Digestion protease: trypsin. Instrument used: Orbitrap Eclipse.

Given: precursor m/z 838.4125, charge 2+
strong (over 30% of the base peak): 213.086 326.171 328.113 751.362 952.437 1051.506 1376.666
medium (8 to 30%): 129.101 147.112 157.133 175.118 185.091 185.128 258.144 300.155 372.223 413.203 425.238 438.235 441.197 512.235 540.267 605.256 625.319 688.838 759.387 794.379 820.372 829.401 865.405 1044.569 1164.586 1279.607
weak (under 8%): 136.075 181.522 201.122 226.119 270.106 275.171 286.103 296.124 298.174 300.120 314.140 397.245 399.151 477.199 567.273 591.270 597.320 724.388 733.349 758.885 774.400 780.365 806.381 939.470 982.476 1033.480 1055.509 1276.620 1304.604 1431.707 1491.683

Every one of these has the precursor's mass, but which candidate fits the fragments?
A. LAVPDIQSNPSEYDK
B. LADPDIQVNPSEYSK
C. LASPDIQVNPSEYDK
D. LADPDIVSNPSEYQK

Candidate D.

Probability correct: 99%
Explained peaks: 147.112 -> y(1), 275.171 -> y(2), 438.235 -> y(3), 567.273 -> y(4), 751.362 -> y(6), 865.405 -> y(7), 952.437 -> y(8), 1051.506 -> y(9), 1164.586 -> y(10), 1279.607 -> y(11), 1376.666 -> y(12), 688.838 -> y(12)(2+), 1491.683 -> y(13), 185.128 -> b(2), 300.155 -> b(3), 512.235 -> b(5), 625.319 -> b(6), 724.388 -> b(7), 129.101 -> y(1)-H2O, 258.144 -> y(2)-NH3, 733.349 -> y(6)-H2O, 157.133 -> a(2), 597.320 -> a(6), 829.401 -> precursor-H2O(2+), 185.091 -> internal-PS, 213.086 -> internal-DP, 326.171 -> internal-PDI, 328.113 -> internal-DPD, 399.151 -> internal-ADPD, 425.238 -> internal-PDIV, 441.197 -> internal-DPDI, 477.199 -> internal-PSEY, 605.256 -> internal-PSEYQ, 136.075 -> Imm-Y